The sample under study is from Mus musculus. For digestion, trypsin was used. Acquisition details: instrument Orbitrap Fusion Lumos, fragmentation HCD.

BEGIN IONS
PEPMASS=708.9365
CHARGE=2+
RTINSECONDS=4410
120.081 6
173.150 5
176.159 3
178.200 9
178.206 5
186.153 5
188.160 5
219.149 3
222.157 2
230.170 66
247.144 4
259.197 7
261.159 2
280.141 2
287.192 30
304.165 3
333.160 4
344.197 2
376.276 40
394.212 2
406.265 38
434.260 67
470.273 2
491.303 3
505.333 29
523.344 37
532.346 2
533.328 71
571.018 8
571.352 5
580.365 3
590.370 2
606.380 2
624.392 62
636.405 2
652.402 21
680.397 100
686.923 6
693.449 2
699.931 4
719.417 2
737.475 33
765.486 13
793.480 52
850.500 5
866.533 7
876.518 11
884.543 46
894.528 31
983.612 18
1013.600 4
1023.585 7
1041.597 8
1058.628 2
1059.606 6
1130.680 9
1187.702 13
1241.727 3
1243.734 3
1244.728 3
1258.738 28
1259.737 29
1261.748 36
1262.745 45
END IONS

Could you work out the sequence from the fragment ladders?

The 2+ precursor at m/z 708.9365 corresponds to a neutral mass of 1415.858 Da.

y series, read from the C-terminus, starting from water plus a proton (19.018):
y1 376.276: +357.258 = K(+229.16)
y2 523.344: +147.068 = F
y3 624.392: +101.048 = T
y4 737.475: +113.083 = L/I
y5 884.543: +147.068 = F
y6 983.612: +99.069 = V
y7 1130.680: +147.068 = F
Intact peptide (MH+) less the final y ion: 286.19 = G with the terminal +229.16

b series, N-terminal residue first, counted from a proton (1.007):
b1 287.192: +286.185 = G with the terminal +229.16
b2 434.260: +147.068 = F
b3 533.328: +99.068 = V
b4 680.397: +147.069 = F
b5 793.480: +113.083 = L/I
b6 894.528: +101.048 = T
b7 1041.597: +147.069 = F
Gap from the last b ion to MH+ - H2O: 357.26 = K(+229.16)

The peptide (+229.16)-GFVFITFK(+229.16) is the match, with a theoretical mass of 1415.858 Da. Caveat: nothing in these steps tells L from I.

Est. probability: 99%
Fragment matches:
F immonium	120.081
int FV-CO	219.149
whole tag	230.170
int FV	247.144
a1	259.197
int FI	261.159
b1	287.192
y1	376.276
int FVF	394.212
a2	406.265
b2	434.260
a3	505.333
y2	523.344
b3	533.328
y3-H2O	606.380
y3	624.392
a4	652.402
b4	680.397
precursor-H2O++	699.931
y4	737.475
a5	765.486
b5	793.480
y5-H2O	866.533
b6-H2O	876.518
y5	884.543
b6	894.528
y6	983.612
a7	1013.600
b7-H2O	1023.585
b7	1041.597
y7	1130.680